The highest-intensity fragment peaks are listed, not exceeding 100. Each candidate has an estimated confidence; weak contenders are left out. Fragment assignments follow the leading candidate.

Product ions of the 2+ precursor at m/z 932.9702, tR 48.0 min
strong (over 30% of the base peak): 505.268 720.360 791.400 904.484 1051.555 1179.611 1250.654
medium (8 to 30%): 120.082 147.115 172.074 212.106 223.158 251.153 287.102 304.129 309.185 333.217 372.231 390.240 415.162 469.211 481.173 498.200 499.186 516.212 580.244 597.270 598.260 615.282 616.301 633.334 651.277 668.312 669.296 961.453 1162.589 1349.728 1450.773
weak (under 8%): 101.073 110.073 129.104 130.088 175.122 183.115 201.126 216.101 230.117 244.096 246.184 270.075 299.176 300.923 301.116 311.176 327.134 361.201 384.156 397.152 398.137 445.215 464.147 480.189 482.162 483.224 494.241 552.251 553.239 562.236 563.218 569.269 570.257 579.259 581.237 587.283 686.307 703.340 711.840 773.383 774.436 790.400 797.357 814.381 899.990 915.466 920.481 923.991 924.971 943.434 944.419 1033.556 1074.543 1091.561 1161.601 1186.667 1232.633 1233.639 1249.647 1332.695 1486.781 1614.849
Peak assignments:
| m/z | ion |
|---|---|
| 147.115 | y1 +K |
| 246.184 | y2 +V |
| 333.217 | y3 +S |
| 390.240 | y4 +G |
| 505.268 | y5 +N[+0.9840] |
| 633.334 | y6 +Q |
| 720.360 | y7 +S |
| 791.400 | y8 +A |
| 904.484 | y9 +I |
| 1051.555 | y10 +F |
| 1179.611 | y11 +Q |
| 1250.654 | y12 +A |
| 1349.728 | y13 +V |
| 1450.773 | y14 +T |
| 172.074 | b2 +NG |
| 287.102 | b3 +D |
| 415.162 | b4 +Q |
| 516.212 | b5 +T |
| 615.282 | b6 +V |
| 814.381 | b8 +AQ |
| 961.453 | b9 +F |
| 1074.543 | b10 +I |
| 129.104 | y1-H2O |
| 130.088 | y1-NH3 |
| 372.231 | y4-H2O |
| 616.301 | y6-NH3 |
| 703.340 | y7-NH3 |
| 773.383 | y8-H2O |
| 1161.601 | y11-H2O |
| 1162.589 | y11-NH3 |
| 1232.633 | y12-H2O |
| 1332.695 | y13-NH3 |
| 270.075 | b3-NH3 |
| 397.152 | b4-H2O |
| 398.137 | b4-NH3 |
| 498.200 | b5-H2O |
| 499.186 | b5-NH3 |
| 597.270 | b6-H2O |
| 598.260 | b6-NH3 |
| 668.312 | b7-H2O |
| 669.296 | b7-NH3 |
| 797.357 | b8-NH3 |
| 943.434 | b9-H2O |
| 944.419 | b9-NH3 |
| 587.283 | a6 |
| 183.115 | int(TV-H2O) |
| 201.126 | int(TV) |
| 212.106 | int(QT-H2O) |
| 216.101 | int(SQ) |
| 230.117 | int(QT) |
| 244.096 | int(DQ) |
| 299.176 | int(VAQ) |
| 301.116 | int(GDQ) |
| 101.073 | imm(Q) |
| 120.082 | imm(F) |
| 1233.639 | y12-H2O M+1 |
Best candidate: NGDQTVAQFIASQN[+0.9840]GSVK
Confidence: 99%
Other candidates: -
Monoisotopic mass: 1863.8963 Da
Mass error: +15.9 ppm
Matched intensity: 75%
Bond coverage: 16 of 17
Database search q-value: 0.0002
Residues the ladder does not order: N1-G2

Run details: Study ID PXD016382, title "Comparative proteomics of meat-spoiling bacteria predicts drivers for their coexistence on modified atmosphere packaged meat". Conditions of this sample: material: bacterial cells; medium: meat simulation medium; time: exponential growth phase. Enzymatic digestion was performed using trypsin. Instrument and fragmentation method: Q Exactive HF-X, HCD.